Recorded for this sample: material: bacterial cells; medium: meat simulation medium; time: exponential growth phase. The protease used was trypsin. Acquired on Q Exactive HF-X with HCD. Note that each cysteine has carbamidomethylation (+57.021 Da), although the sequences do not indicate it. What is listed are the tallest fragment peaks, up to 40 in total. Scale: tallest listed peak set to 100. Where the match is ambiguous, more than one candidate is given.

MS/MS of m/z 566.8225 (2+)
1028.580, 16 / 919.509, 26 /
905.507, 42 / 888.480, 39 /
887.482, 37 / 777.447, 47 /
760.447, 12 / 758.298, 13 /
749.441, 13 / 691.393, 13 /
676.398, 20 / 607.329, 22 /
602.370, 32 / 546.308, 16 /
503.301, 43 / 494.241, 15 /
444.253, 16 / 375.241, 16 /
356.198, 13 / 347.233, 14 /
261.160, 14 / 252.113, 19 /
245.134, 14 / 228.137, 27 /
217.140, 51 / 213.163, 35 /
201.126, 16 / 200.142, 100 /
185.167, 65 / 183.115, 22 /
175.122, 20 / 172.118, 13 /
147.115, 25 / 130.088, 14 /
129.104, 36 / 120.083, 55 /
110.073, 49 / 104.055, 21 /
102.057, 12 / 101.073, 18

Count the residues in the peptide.
Length: 10 residues.

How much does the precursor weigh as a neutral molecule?
1131.630 Da, from (m/z − 1.00728) × 2.

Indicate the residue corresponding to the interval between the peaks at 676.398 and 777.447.
The residue matching the gap of 101.049 is threonine (T), residue mass 101.048.

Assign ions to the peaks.
y1	147.12
y3	347.23
y6	676.40
y7	777.45
y8	905.51
b2	228.14
b3	356.20
y1-H2O	129.10
y1-NH3	130.09
y8-NH3	888.48
y8-H2O++	444.25
a2	200.14
Imm-Q	101.07
Imm-E	102.06

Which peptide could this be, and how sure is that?
NLQTSLESLK
Estimated probability: 99%
Likely also present: LNHELPNEFVQLSR, charge 3, m/z 565.97; its peaks: y1 175.12, y3 375.24, b4 494.24, y4 503.30, y5 602.37, b5 607.33, y6 749.44